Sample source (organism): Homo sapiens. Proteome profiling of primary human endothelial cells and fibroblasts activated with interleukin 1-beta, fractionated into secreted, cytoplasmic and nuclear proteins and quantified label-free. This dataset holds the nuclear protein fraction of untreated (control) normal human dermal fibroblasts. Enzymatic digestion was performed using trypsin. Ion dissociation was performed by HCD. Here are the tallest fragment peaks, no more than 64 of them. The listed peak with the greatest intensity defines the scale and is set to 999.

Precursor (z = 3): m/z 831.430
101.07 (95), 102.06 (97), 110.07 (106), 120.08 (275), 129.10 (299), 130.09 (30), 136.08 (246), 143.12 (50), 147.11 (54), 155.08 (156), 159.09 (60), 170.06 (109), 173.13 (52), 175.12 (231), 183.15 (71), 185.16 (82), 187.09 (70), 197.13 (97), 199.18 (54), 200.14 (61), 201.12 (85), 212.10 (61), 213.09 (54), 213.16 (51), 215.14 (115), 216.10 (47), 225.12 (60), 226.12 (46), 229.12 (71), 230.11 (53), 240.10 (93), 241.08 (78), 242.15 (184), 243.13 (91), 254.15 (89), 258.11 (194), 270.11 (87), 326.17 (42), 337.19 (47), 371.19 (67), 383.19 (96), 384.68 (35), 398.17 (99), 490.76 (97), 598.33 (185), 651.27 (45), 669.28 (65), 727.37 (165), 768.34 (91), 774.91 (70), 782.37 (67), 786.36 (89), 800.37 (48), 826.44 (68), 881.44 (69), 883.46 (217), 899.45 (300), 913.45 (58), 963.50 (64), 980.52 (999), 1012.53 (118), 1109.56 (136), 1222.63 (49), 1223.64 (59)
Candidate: VPGDQTSTIIQELEPGVEYFIR selected as M+1 (probable)
Formula: C112H175N27O37; Theoretical neutral mass: 2490.2642 Da; Precursor neutral mass: 2491.268 Da (M+1 peak); Order taken from the database: V1-P2, D4-T8, Q11-E12, Y19-I21
Ions assigned:
| m/z | ion |
|---|---|
| 175.12 | y1 +R |
| 598.33 | y4 +YFI |
| 727.37 | y5 +E |
| 826.44 | y6 +V |
| 883.46 | y7 +G |
| 980.52 | y8 +P |
| 490.76 | y8²⁺ |
| 1109.56 | y9 +E |
| 1222.63 | y10 +L |
| 197.13 | b2 +VP |
| 254.15 | b3 +G |
| 786.36 | b8 |
| 899.45 | b9 +I |
| 1012.53 | b10 +I |
| 963.50 | y8-NH3 |
| 768.34 | b8-H2O |
| 881.44 | b9-H2O |
| 155.08 | int. PG |
| 201.12 | int. VE-CO |
| 212.10 | int. QT-H2O |
| 215.14 | int. TI |
| 225.12 | int. EL-H2O |
| 229.12 | int. VE |
| 230.11 | int. QT |
| 240.10 | int. QE-H2O |
| 242.15 | int. IQ |
| 243.13 | int. EL |
| 258.11 | int. QE |
| 270.11 | int. PGD |
| 371.19 | int. IQE |
| 383.19 | int. EPGV |
| 398.17 | int. PGDQ |
| 101.07 | imm Q |
| 102.06 | imm E |
| 120.08 | imm F |
| 136.08 | imm Y |
| 1223.64 | y10+i |